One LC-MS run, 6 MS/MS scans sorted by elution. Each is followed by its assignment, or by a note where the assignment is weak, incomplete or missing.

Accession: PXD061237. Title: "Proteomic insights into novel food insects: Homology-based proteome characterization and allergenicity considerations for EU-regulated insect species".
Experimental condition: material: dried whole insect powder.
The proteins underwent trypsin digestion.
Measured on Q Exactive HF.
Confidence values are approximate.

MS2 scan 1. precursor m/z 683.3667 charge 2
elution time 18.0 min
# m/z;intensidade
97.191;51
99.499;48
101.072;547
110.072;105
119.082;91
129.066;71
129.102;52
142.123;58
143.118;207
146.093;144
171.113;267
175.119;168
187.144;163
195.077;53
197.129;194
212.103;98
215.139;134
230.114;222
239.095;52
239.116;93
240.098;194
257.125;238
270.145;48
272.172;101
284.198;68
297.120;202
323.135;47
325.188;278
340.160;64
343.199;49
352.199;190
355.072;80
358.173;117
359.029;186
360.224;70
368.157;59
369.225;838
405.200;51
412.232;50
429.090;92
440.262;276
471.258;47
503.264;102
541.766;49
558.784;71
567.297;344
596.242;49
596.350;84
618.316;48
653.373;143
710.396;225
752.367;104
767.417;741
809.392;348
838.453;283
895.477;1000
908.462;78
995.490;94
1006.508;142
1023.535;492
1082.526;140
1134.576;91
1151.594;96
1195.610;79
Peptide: AVLSSVGPNEAH[Carbamidomethyl]K
Probability correct: 0.70
Peak assignments: 110.072 = immonium H, 129.102 = y1-H2O, 143.118 = a2, 171.113 = b2, 284.198 = b3, 405.200 = y7^2, 412.232 = y3, 541.766 = y10^2, 752.367 = y6, 809.392 = y7, 908.462 = y8, 995.490 = y9, 1082.526 = y10, 1195.610 = y11

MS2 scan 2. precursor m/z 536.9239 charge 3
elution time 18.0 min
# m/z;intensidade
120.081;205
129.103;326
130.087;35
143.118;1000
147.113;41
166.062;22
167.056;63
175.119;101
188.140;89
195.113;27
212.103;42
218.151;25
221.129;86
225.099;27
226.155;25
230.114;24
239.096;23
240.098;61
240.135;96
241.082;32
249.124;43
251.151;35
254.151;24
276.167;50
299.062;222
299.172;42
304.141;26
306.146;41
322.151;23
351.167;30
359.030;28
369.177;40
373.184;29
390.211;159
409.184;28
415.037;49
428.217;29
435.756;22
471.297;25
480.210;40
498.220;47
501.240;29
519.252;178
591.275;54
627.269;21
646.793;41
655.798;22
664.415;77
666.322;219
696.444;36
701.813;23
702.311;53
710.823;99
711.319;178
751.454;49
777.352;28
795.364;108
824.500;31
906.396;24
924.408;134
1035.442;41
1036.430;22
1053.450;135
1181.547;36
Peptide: [Carbamidomethyl]-IQEKEEEFENTR
Probability correct: 0.75
Peak assignments: 120.081 = immonium F, 143.118 = a1, 175.119 = y1, 276.167 = y2, 299.172 = b2, 373.184 = y3-NH3, 390.211 = y3, 428.217 = b3, 501.240 = y4-H2O, 519.252 = y4, 591.275 = y9^2, 646.793 = y10-H2O^2, 655.798 = y10^2, 666.322 = y5, 710.823 = y11-H2O^2, 711.319 = y11-NH3^2, 777.352 = y6-H2O, 795.364 = y6, 906.396 = y7-H2O, 924.408 = y7, 1035.442 = y8-H2O, 1036.430 = y8-NH3, 1053.450 = y8, 1181.547 = y9

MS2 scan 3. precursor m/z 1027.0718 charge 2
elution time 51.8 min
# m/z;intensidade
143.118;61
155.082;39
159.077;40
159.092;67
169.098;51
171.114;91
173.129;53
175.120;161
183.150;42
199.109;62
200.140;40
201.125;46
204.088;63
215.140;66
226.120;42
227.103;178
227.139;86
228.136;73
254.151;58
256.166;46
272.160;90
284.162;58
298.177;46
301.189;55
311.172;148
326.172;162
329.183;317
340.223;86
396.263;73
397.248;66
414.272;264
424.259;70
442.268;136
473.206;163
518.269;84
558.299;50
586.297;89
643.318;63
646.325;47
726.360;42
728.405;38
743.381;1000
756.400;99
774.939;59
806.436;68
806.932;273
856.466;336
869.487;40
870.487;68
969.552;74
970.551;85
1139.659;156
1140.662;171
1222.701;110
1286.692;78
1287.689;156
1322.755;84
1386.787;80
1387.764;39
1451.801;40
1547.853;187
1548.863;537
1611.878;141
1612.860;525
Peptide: no peptide assigned

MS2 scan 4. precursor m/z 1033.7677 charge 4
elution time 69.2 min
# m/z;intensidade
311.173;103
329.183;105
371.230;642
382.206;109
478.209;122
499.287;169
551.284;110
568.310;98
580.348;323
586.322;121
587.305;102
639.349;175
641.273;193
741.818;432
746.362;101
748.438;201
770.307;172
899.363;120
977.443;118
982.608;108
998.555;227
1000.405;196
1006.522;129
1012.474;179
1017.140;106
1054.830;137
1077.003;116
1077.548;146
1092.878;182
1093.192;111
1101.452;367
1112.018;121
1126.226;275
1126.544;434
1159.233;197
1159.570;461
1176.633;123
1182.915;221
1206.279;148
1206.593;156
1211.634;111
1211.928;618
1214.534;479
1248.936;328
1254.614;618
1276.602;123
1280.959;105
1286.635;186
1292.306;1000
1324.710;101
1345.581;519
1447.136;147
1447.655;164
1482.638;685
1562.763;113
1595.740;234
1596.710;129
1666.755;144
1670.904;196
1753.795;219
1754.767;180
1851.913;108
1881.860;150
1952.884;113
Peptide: [Carbamidomethyl]-SIIQSAVTLLRPEDSELAQAAQSAIHMLTTEEYGMDR
Probability correct: 0.70
Peak assignments: 311.173 = internal-IQS-H2O, 329.183 = internal-IQS, 371.230 = b3, 478.209 = y4, 499.287 = b4, 568.310 = b5-H2O, 586.322 = b5, 639.349 = b6-H2O, 641.273 = y5, 741.818 = y12^2, 770.307 = y6, 899.363 = y7, 1000.405 = y8, 1012.474 = y18^2, 1017.140 = y27^3, 1054.830 = y28^3, 1101.452 = y9, 1112.018 = y20^2, 1126.226 = y30^3, 1159.233 = y31^3, 1159.570 = y21-H2O^2, 1182.915 = y32^3, 1211.928 = y33^3, 1214.534 = y10, 1254.614 = y34^3, 1276.602 = y23^2, 1292.306 = y35^3, 1345.581 = y11, 1447.136 = y26^2, 1482.638 = y12, 1595.740 = y13, 1666.755 = y14, 1753.795 = y15, 1881.860 = y16, 1952.884 = y17

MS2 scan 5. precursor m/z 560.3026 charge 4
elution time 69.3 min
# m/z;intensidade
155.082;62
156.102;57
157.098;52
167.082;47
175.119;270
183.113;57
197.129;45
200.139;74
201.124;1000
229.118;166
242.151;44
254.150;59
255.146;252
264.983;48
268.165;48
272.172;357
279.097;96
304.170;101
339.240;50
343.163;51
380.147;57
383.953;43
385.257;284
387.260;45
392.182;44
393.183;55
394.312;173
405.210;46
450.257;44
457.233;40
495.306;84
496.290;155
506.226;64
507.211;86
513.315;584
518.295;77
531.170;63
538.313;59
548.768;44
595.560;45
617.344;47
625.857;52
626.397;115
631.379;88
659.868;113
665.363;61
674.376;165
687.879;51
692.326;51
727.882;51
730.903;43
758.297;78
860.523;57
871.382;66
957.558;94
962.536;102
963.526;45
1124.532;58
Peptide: DLYDINIPTVLPSFIQLPR with an aluminium ion in place of three protons (+23.958 Da); the site is not settled
Probability correct: 0.90
Peak assignments: 175.119 = y1, 201.124 = a2, 229.118 = b2, 242.151 = internal-IQ, 255.146 = y2-NH3, 272.172 = y2, 385.257 = y3, 392.182 = b3, 495.306 = y4-H2O, 496.290 = y4-NH3, 513.315 = y4, 531.170 = b4, 626.397 = y5, 758.297 = b6, 871.382 = b7, 957.558 = y8

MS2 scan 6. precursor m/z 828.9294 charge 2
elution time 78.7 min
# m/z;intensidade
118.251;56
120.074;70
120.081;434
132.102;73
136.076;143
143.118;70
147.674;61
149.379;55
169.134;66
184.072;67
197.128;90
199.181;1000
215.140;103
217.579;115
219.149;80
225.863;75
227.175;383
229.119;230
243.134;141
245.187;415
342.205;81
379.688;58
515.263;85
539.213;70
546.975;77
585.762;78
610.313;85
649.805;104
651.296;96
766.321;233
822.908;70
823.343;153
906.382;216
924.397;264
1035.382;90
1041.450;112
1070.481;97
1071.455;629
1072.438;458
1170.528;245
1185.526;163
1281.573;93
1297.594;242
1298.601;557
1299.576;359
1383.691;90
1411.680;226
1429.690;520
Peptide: IIGDDLDSAFVELIL with an aluminium ion in place of three protons (+23.958 Da) (unlocalised)
Probability correct: 0.90
Peak assignments: 120.081 = immonium F, 132.102 = y1, 199.181 = a2, 215.140 = internal-EL-CO, 227.175 = b2, 229.119 = internal-DL, 243.134 = internal-EL, 245.187 = y2, 342.205 = internal-VEL, 651.296 = b6, 766.321 = b7, 906.382 = b9-H2O, 924.397 = b9, 1071.455 = b10, 1170.528 = b11, 1281.573 = b12-H2O, 1299.576 = b12